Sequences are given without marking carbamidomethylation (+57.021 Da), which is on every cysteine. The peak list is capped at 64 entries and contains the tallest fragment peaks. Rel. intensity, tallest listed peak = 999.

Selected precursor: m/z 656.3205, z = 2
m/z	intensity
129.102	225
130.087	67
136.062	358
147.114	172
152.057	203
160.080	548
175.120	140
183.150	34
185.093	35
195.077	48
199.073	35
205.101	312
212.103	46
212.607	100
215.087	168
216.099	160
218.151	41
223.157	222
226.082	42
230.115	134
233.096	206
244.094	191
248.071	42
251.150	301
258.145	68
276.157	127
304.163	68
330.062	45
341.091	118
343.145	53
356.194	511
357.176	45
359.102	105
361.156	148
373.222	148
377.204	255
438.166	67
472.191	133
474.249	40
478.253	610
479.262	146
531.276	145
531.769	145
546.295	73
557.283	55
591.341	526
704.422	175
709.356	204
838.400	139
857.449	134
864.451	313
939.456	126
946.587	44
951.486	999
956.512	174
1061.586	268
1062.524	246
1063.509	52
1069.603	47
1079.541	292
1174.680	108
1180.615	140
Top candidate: MTQSCLITTEK
Confidence in the match: 99%
Molecular formula: C53H94N14O20S2 | Monoisotopic mass: 1310.6210 Da | Mass error: +4.1 ppm | Explained intensity: 50% | Bond coverage: 9 of 10 | Protein's organism: Brucella abortus | Observed mass: 1310.626 Da | Residues the ladder does not order: M1-T2
Peak identities: 951.486 (y8) | 478.253 (y4) | 591.341 (y5) | 864.451 (y7) | 205.101 (a2) | 1079.541 (y9) | 377.204 (y3) | 1062.524 (y9-17) | 129.102 (y1-18) | 233.096 (b2) | 704.422 (y6) | 147.114 (y1) | 215.087 (b2-18) | 216.099 (int(QS)) | 361.156 (b3) | 531.276 (y9-18(2+)) | 230.115 (int(TQ)) | 276.157 (y2) | 258.145 (y2-18) | 130.087 (y1-17) | 343.145 (b3-18) | 212.103 (int(TQ-18)) | 248.071 (int(SC))

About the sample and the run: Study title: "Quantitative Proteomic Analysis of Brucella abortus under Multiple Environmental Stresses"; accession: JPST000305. The sample comes from Brucella abortus. The proteins underwent trypsin digestion. Spectra were acquired on Q Exactive.